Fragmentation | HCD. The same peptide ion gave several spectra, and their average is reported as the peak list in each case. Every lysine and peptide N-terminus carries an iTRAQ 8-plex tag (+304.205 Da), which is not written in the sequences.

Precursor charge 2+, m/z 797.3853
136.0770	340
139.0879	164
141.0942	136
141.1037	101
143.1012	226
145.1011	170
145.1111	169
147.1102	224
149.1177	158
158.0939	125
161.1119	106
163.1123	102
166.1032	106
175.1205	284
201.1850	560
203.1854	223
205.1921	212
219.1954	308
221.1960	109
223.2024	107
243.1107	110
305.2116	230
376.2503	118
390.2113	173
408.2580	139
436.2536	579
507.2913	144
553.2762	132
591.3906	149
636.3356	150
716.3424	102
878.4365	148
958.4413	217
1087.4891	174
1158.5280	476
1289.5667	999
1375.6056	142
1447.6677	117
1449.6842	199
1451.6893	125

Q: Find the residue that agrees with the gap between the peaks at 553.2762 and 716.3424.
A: Peak-to-peak difference 163.0662; matches tyrosine (Y), residue mass 163.0633.

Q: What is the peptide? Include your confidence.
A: {"MAENQYYGTGR": "almost certain, 99%"}

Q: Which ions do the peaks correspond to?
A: 175.1205: y1, 390.2113: y4, 553.2762: y5, 716.3424: y6, 958.4413: y8, 1087.4891: y9, 1158.5280: y10, 436.2536: b1, 507.2913: b2, 636.3356: b3, 878.4365: b5, 158.0939: y1-NH3, 408.2580: a1, 136.0770: imm Y, 305.2116: cleaved tag

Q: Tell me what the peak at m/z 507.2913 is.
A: m/z 507.2913 is labelled b2, which refers to the first 2 residues (MA), charge 1+.

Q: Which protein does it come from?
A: Small ribosomal subunit protein uS9 (rpsI, P0A7X3), residues 1 to 11.